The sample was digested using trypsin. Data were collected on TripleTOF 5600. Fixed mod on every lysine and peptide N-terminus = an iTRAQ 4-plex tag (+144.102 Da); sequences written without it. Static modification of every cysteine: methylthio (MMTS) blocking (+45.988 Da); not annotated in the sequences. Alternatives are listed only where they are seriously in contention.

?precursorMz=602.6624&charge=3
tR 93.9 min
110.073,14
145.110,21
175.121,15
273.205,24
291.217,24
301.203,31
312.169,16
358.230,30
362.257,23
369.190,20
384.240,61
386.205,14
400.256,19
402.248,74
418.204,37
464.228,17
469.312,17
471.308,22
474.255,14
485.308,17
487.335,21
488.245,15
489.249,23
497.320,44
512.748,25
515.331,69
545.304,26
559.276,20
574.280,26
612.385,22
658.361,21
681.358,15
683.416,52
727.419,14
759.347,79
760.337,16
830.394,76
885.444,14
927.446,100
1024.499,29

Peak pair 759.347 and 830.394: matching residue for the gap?
Delta = 71.047; match: alanine (A) (residue mass 71.037).

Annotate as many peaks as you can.
175.121 [y1]; 574.280 [y6]; 759.347 [y9]; 830.394 [y10]; 927.446 [y11]; 464.228 [y11²⁺]; 1024.499 [y12]; 512.748 [y12²⁺]; 301.203 [b2]; 402.248 [b3]; 515.331 [b4]; 612.385 [b5]; 683.416 [b6]; 312.169 [y3-NH3]; 369.190 [y4-NH3]; 384.240 [b3-H2O]; 497.320 [b4-H2O]; 273.205 [a2]; 487.335 [a4]; 145.110 [tag ion]

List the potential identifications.
GVTLPAVPPAGGAGMGPGR
Certainty: 99%

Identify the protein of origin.
Uncharacterized protein (DN052_15545, A0A2W1KKU3), residues 85 to 103.

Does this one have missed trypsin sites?
It has none.